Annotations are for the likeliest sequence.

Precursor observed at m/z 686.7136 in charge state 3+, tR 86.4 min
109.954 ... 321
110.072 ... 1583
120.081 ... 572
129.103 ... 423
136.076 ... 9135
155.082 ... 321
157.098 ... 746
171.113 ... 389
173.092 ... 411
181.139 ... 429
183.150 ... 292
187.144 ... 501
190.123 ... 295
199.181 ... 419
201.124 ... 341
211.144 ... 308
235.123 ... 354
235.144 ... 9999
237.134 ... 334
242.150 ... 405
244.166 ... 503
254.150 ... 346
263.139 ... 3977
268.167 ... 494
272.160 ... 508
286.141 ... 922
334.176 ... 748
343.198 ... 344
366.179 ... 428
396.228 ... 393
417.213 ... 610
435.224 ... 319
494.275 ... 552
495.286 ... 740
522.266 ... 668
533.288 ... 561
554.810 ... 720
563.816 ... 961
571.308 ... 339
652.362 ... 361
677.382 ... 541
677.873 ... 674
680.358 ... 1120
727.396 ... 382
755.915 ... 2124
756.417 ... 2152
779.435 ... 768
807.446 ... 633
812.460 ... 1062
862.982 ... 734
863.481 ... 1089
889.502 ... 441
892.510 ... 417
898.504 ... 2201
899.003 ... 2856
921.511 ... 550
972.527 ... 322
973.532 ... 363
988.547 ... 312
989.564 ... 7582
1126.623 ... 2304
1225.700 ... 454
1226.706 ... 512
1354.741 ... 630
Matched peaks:
y1+: 181.139
y3+: 396.228
y4+: 533.288
y5+: 680.358
y6+: 779.435
y7+: 892.510
y8+: 989.564
y8++: 495.286
y9+: 1126.623
y9++: 563.816
y10+: 1225.700
y11+: 1354.741
y11++: 677.873
y13++: 755.915
y14++: 812.460
y15++: 862.982
y16++: 898.504
b2+: 263.139
b3+: 334.176
b4+: 435.224
y9-H2O++: 554.810
y16-H2O++: 889.502
b4-H2O+: 417.213
a2+: 235.144
int(GV-CO): 129.103
int(AT-H2O): 155.082
int(GV): 157.098
int(VA): 171.113
int(AT): 173.092
int(PL-CO): 183.150
int(PL): 211.144
int(VH): 237.134
int(VAT-H2O): 254.150
int(VAT): 272.160
int(GVE): 286.141
int(ATLG): 343.198
int(EVH): 366.179
Imm-H: 110.072
Imm-F: 120.081
Imm-Y: 136.076
y13++ isotope: 756.417
y15++ isotope: 863.481
y16++ isotope: 899.003
y10+ isotope: 1226.706
Peptide: YVATLGVEVHPLVFHTNR(+6), probability 99%
Mods: a heavy SILAC label on R18
Elemental formula: C89[13C]6H146N26O25
From protein: GTP-binding nuclear protein Ran (RAN, P62826)
Residues: 39-56

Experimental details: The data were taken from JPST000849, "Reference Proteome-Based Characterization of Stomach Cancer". The sample was sourced from Homo sapiens. Experimental condition: strain: SNU-1; material: cells; health: stomach cancer; fraction: fraction 7. enzyme=trypsin. Instrument: Q Exactive, HCD.